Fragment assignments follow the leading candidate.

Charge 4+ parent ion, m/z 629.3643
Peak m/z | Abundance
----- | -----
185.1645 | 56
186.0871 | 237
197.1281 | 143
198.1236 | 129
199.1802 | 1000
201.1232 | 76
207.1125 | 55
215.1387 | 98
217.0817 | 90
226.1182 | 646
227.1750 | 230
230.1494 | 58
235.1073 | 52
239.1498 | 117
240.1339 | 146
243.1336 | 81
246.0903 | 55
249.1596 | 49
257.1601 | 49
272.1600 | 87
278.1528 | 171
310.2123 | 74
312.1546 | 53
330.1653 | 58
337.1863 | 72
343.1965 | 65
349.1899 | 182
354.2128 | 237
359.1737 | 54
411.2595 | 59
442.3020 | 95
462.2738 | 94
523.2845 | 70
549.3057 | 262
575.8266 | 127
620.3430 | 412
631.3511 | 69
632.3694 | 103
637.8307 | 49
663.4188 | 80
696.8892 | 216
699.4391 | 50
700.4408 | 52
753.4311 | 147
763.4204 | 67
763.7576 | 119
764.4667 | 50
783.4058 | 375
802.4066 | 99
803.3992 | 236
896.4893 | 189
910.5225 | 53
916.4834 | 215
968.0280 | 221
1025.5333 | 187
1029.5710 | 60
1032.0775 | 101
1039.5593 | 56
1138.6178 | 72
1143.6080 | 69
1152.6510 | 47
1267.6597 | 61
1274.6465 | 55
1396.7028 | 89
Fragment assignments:
mz,ion
278.1528,y2 +MK
349.1899,y3 +A
462.2738,y4 +L
549.3057,y5 +S
620.3430,y6 +A
783.4058,y7 +Y
896.4893,y8 +L
1025.5333,y9 +E
1138.6178,y10 +I
1267.6597,y11 +E
1396.7028,y12 +E
968.0280,y17 2+
1032.0775,y18 2+ +K
763.4204,y20 3+ +PQ
227.1750,b2 +LI
632.3694,b16 3+
199.1802,a2
197.1281,int PV
198.1236,int PQ-CO
201.1232,int SL
207.1125,int YA-CO
215.1387,int LT
226.1182,int PQ
230.1494,int TK
235.1073,int YA
243.1336,int EI
257.1601,int QK
272.1600,int ASL
310.2123,int PVL
343.1965,int ASLA
354.2128,int PQK
411.2595,int PVLT
442.3020,int VLTK
663.4188,int PQKPVL
763.7576,y20 3+ iso1
Possible identities:
  LIPQKPVLTKEEIELYASLAMK (secure, 99%)
Modified residues: none; Molecular formula: C116H196N26O33S; Theoretical neutral mass: 2513.4179 Da; Bond coverage: 14 of 21; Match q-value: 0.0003; From protein: Iron-containing alcohol dehydrogenase (Cthe_2579, A3DIK0); Protein's organism: Acetivibrio thermocellus
Another precursor seems to contribute: ANVSEIMNIIGDVDNKR (3+), giving b2 186.0871, y5 631.3511, y7 803.3992, y8 916.4834, y9 1029.5710, y10 1143.6080, y11 1274.6465

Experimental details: Sample details: organism: SEM1b microbial consortium (Ruminiclostridium thermocellum, Coprothermobacter proteolyticus, Methanothermobacter thermautotrophicus and others); material: cells from culture; medium: spruce cellulose medium; time: 13 h. Protease: trypsin. Instrument used: Q Exactive. Fragmentation used: HCD.